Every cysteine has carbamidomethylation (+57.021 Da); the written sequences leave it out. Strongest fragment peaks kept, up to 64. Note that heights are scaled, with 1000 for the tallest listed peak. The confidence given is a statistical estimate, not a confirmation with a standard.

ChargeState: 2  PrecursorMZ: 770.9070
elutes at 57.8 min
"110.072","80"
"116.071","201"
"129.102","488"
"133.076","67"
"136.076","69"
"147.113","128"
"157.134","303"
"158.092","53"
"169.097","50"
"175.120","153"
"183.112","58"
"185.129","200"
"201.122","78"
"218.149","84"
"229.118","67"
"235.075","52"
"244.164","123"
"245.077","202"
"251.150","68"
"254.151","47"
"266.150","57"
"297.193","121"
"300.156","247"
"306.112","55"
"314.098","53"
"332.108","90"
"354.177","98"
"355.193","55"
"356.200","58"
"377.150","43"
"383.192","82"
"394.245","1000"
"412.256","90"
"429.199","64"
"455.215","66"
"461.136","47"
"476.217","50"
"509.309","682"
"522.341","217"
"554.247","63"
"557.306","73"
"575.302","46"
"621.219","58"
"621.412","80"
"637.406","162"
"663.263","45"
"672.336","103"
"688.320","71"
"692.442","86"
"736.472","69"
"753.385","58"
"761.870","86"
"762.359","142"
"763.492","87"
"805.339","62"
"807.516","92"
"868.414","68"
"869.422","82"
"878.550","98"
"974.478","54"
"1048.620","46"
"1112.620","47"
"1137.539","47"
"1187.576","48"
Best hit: ALDESM[Oxidation]AAVKPPAKP (confidence 99%)
Modified residues: oxidation on M6 | Elemental formula: C67H113N17O22S | Theoretical neutral mass: 1539.7967 Da | Share of listed intensity explained: 52% | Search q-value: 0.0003 | From protein: glycogenin glucosyltransferase (gyg-2, O45819) | Species: Caenorhabditis elegans | Order taken from the database: A1-L2, S5-M6, P12-A13
Peaks accounted for: 394.25 [y4-H2O] | 509.31 [y5] | 157.13 [a2] | 300.16 [b3] | 116.07 [y1] | 185.13 [b2] | 637.41 [y6] | 244.16 [y2] | 297.19 [y3-H2O] | 878.55 [y9] | 807.52 [y8] | 412.26 [y4] | 332.11 [internal DES] | 736.47 [y7] | 429.20 [b4] | 805.34 [b8] | 266.15 [internal PPA] | 306.11 [internal SM[Oxidation]A] | 314.10 [internal DES-H2O] | 1112.62 [y11] | 1048.62 [y11-CH4SO] | 663.26 [b6] | 377.15 [internal SM[Oxidation]AA]

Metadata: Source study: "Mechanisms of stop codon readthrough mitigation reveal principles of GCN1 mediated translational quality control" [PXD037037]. The study's record names Caenorhabditis elegans and Homo sapiens. enzyme=trypsin. Instrument used: Q Exactive HF. Fragmentation used: HCD.